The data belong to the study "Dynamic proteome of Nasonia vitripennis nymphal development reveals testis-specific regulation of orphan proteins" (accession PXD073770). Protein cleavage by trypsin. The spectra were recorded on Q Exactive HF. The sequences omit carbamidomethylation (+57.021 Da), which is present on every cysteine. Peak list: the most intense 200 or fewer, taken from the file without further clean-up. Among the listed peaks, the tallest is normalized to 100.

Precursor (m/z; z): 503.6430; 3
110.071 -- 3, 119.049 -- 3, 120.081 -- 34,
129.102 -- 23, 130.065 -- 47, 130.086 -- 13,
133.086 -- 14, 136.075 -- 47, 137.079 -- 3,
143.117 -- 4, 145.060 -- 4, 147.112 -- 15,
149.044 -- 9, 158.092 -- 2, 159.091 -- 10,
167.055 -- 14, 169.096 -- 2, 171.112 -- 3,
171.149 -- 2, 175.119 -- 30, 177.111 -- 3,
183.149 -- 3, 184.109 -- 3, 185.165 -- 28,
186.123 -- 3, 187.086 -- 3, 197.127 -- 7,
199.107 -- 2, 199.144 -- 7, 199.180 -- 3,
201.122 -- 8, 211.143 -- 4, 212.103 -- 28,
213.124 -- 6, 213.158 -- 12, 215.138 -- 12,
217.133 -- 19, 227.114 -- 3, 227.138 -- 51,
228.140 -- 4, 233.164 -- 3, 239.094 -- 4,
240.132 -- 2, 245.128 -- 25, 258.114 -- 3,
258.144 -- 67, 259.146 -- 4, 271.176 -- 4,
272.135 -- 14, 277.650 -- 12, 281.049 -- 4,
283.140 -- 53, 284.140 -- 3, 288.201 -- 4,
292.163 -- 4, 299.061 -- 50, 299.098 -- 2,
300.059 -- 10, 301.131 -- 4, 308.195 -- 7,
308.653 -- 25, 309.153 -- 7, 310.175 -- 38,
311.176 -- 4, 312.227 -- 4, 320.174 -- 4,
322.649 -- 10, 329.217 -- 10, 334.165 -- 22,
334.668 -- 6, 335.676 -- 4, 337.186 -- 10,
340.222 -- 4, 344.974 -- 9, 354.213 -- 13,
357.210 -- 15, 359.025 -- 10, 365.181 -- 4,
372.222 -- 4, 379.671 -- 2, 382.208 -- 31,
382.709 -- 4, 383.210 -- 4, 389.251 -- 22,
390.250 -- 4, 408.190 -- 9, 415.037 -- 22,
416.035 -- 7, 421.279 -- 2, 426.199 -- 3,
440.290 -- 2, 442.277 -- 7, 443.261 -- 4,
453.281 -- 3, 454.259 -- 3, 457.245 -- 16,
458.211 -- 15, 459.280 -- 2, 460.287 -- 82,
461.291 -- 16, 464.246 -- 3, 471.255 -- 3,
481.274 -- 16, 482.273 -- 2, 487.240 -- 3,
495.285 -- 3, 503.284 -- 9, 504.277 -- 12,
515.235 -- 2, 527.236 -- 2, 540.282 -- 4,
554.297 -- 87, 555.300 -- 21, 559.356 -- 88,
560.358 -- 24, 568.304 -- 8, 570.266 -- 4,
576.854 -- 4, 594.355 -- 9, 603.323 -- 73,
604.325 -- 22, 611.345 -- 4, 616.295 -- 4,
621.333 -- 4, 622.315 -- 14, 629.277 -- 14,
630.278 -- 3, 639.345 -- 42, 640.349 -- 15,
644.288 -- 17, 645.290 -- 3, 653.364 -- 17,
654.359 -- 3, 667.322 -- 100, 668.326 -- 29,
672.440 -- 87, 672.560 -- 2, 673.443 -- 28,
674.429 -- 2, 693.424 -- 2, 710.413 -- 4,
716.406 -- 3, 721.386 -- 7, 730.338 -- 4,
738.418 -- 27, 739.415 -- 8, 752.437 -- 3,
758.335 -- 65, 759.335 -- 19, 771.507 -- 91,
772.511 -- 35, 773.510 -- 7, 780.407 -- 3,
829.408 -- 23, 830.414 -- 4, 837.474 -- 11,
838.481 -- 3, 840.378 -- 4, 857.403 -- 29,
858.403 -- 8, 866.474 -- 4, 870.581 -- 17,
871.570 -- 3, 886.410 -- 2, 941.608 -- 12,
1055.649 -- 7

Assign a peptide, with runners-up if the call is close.
SGLVPNAVVLVATIR [near certain]

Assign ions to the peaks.
145.060: b2
158.092: y1-NH3
175.119: y1
186.123: y3-H2O++
240.132: b3-H2O
258.144: b3
259.146: b3 iso1
271.176: y2-NH3
283.140: internal-PNA
288.201: y2
312.227: internal-VVL
329.217: a4
357.210: b4
372.222: y3-NH3
382.208: internal-VPNA
383.210: internal-VPNA iso1
389.251: y3
442.277: y4-H2O
443.261: y4-NH3
454.259: b5
460.287: y4
461.291: y4 iso1
481.274: internal-PNAVV
482.273: internal-PNAVV iso1
559.356: y5
560.358: y5 iso1
568.304: b6
576.854: y11++
621.333: b7-H2O
622.315: b7-NH3
639.345: b7
640.349: b7 iso1
672.440: y6
673.443: y6 iso1
674.429: y13-NH3++
710.413: a8
721.386: b8-NH3
738.418: b8
739.415: b8 iso1
771.507: y7
772.511: y7 iso1
773.510: y7 iso2
837.474: b9
838.481: b9 iso1
870.581: y8
941.608: y9
1055.649: y10
Likely interfering peptide: RDWWNVVPFYK (3+), giving y1 147.112, b2 272.135, y2 310.175, y3 457.245, b3 458.211, y4 554.297, y5 653.364, y6 752.437, b5 758.335, b6 857.403, y7 866.474